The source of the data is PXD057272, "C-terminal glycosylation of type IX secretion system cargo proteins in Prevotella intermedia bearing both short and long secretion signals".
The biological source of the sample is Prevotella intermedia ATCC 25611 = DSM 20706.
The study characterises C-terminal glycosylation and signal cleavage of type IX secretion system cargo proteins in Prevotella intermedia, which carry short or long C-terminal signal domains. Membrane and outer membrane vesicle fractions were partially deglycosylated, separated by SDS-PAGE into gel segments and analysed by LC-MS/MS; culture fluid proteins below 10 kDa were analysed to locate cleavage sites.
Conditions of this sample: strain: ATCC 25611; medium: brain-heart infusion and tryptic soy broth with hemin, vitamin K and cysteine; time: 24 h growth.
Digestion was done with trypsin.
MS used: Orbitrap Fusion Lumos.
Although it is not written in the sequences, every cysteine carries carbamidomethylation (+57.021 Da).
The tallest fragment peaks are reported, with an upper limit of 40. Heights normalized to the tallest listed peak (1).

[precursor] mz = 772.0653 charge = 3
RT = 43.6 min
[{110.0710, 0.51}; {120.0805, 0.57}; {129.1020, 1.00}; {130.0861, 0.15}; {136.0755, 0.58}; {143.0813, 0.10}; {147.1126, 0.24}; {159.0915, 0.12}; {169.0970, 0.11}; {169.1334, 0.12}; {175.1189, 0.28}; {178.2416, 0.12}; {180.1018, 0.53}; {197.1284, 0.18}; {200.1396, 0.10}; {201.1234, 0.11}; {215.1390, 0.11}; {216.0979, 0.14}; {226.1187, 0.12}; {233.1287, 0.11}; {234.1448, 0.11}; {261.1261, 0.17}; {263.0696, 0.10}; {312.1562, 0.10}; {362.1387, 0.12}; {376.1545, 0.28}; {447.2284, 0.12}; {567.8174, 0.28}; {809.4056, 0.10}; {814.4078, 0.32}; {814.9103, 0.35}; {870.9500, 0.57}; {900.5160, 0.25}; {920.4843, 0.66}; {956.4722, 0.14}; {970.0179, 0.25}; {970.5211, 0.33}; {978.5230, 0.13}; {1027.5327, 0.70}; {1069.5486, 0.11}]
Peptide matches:
1) LM(ox)DVVISQYDRPYIESLTR (90%)
Monoisotopic mass: 2313.1675 Da | Precursor mass error: +2.8 ppm | Cleavages seen: 8 of 18 | Source protein: DNA replication and repair protein RecF (recF, A0A0S3UIG7) | Protein's organism: Prevotella intermedia | Precursor neutral mass: 2313.174 Da | Residues whose order the peaks leave open: L1-M2, S7-D10, P12-T18
Assigned peaks: 136.0755 is immonium Y, 175.1189 is y1, 197.1284 is b2-CH4SO, 201.1234 is internal IS, 215.1390 is internal LT, 216.0979 is internal SQ, 233.1287 is a2, 261.1261 is b2, 263.0696 is internal M(ox)D, 312.1562 is b3-CH4SO, 362.1387 is internal M(ox)DV, 376.1545 is b3, 567.8174 is y9++, 814.4078 is y13++, 814.9103 is y13++ 13C, 870.9500 is y14++, 920.4843 is y15++, 970.0179 is y16++, 970.5211 is y16++ 13C, 978.5230 is y8, 1027.5327 is y17++